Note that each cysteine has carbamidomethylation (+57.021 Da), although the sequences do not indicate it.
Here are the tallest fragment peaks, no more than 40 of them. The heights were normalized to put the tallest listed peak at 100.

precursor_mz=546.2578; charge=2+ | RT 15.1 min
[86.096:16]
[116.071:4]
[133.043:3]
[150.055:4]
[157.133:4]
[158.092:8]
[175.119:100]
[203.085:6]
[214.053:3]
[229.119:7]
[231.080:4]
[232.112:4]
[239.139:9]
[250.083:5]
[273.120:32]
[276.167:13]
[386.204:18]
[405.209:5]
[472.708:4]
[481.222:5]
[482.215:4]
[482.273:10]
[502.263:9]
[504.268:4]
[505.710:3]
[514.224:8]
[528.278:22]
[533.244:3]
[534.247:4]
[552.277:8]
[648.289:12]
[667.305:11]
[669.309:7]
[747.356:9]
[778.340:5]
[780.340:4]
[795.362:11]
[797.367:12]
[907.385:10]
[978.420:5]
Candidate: IACVNCQAR
Certainty: 99%
Mods: only the fixed ones | Calculated monoisotopic mass: 1090.5012 Da | Matched intensity: 41% | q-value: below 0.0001 | Protein: Uncharacterized protein (KIW84_011662, A0A9D5BFJ3) | Residues the ladder does not order: C6-A8
What each peak is:
86.096  imm L/I
133.043  imm C(cam)
157.133  a2
158.092  y1-NH3
175.119  y1
534.247  y4
648.289  y5
747.356  y6
907.385  y7
978.420  y8

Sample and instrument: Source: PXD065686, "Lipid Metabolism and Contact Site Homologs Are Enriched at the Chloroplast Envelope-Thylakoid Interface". The sample is from Lathyrus oleraceus. Recorded for this sample: material: chloroplast membrane fraction; extract: sucrose gradient membrane fraction, in-gel tryptic digest. Protease for the digest: trypsin. The instrument was Orbitrap Eclipse.